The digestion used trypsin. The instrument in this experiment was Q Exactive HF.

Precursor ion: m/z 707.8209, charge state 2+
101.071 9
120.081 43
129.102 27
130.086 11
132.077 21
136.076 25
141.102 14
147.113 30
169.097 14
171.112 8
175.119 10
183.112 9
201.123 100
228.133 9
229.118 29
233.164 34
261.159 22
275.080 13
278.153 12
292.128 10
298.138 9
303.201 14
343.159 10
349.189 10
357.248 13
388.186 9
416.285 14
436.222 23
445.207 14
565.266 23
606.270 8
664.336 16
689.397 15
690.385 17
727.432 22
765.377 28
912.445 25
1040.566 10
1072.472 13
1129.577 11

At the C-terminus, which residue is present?
Lysine (K).

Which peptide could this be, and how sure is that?
- DLNC[Carbamidomethyl]FTVESAMK, very strong, 99%

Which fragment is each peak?
a2 = 201.123 | imm(F) = 120.081 | y1 = 147.113 | b2 = 229.118 | y7 = 765.377 | y1-H2O = 129.102 | y8 = 912.445 | y5 = 565.266 | y4 = 436.222 | y6 = 664.336 | int NC[Carbamidomethyl] = 275.080 | y9 = 1072.472 | y2 = 278.153 | y1-NH3 = 130.086 | b3 = 343.159 | y3 = 349.189 | int LN = 228.133